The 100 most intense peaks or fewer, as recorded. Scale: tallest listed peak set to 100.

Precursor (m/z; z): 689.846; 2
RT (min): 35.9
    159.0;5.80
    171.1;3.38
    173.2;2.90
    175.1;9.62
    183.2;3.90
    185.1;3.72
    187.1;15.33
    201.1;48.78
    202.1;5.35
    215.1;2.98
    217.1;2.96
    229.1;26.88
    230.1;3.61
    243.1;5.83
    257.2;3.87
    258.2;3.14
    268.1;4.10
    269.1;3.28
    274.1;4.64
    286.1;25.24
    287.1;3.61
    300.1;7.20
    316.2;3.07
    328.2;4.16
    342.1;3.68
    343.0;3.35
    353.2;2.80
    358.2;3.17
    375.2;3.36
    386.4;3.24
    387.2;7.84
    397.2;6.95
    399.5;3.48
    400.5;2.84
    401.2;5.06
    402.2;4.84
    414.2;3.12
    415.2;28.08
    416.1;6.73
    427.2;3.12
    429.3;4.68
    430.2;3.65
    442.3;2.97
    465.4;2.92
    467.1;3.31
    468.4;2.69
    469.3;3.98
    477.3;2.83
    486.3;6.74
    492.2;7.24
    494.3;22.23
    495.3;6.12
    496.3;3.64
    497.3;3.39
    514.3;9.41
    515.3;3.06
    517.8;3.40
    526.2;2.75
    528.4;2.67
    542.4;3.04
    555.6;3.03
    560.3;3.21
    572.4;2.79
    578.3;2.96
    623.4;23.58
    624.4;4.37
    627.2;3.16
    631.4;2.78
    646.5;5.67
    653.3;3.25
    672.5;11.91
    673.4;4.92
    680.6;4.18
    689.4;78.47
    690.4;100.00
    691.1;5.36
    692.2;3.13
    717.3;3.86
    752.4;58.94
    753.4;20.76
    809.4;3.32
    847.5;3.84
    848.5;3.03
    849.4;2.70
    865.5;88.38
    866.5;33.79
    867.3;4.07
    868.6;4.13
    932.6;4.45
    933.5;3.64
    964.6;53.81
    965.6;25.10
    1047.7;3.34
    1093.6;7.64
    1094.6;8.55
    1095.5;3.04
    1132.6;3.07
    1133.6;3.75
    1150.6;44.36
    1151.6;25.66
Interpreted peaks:
| m/z | ion |
|---|---|
| 175.1 | y1 |
| 494.3 | y4 |
| 623.4 | y5 |
| 752.4 | y6 |
| 865.5 | y7 |
| 964.6 | y8 |
| 1093.6 | y9 |
| 1150.6 | y10 |
| 229.1 | b2 |
| 286.1 | b3 |
| 415.2 | b4 |
| 514.3 | b5 |
| 257.2 | y2-NH3 |
| 477.3 | y4-NH3 |
| 847.5 | y7-H2O |
| 1132.6 | y10-H2O |
| 397.2 | b4-H2O |
| 201.1 | a2 |
| 387.2 | a4 |
| 486.3 | a5 |
| 416.1 | b4 M+1 |
| 495.3 | y4 M+1 |
| 515.3 | b5 M+1 |
| 624.4 | y5 M+1 |
| 753.4 | y6 M+1 |
| 866.5 | y7 M+1 |
| 965.6 | y8 M+1 |
| 1151.6 | y10 M+1 |
Suggested sequence: DLGEVIEEGYVR, probability 99%
Modified residues: none
Share of listed intensity explained: 57%
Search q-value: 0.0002

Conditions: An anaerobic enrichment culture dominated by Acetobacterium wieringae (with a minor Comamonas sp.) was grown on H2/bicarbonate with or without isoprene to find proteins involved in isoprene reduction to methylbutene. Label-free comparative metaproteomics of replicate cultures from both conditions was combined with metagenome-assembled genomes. Experimental condition: organism: enrichment culture (Acetobacterium wieringae and Comamonas sp.); material: cells; medium: H2/bicarbonate minimal medium; treatment: no isoprene; time: 10 days. Protease: trypsin. Which instrument and fragmentation? Orbitrap Fusion Lumos and HCD. Fragments were measured at unit resolution, so match them within 0.5 m/z.